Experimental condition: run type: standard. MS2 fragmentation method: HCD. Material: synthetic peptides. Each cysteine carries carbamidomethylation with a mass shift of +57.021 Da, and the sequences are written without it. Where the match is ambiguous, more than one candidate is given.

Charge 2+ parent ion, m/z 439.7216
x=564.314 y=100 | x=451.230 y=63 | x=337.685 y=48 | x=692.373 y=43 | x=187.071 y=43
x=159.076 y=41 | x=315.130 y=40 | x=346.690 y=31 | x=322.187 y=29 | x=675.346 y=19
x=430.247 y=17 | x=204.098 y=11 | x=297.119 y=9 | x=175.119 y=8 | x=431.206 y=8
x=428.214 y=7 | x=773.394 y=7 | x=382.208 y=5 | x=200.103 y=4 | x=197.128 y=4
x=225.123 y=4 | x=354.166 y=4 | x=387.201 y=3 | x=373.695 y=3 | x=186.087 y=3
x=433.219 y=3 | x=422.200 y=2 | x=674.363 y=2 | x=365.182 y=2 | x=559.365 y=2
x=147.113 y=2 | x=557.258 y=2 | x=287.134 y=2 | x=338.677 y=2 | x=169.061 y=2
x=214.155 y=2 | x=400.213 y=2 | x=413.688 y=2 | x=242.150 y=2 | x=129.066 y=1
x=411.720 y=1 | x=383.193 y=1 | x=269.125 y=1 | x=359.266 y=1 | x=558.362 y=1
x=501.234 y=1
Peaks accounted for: y1 at 175.119, y2 at 322.187, y3 at 451.230, y4 at 564.314, y5 at 692.373, y5++ at 346.690, y6++ at 382.208, b2 at 187.071, b3 at 315.130, b4 at 428.214, b5 at 557.258, y3-H2O at 433.219, y5-H2O at 674.363, y5-NH3 at 675.346, y5-H2O++ at 337.685, y6-NH3++ at 373.695, b2-H2O at 169.061, b3-H2O at 297.119, a2 at 159.076, a3 at 287.134, precursor-NH3++ at 431.206, internal AQ at 200.103, internal QI-CO at 214.155, internal QI at 242.150
Match: DAQIEFR
Match confidence: confident, 99%
Monoisotopic mass: 877.4294 Da
Precursor mass error: -0.8 ppm
Explained intensity: 88%
Bonds covered: 6 of 6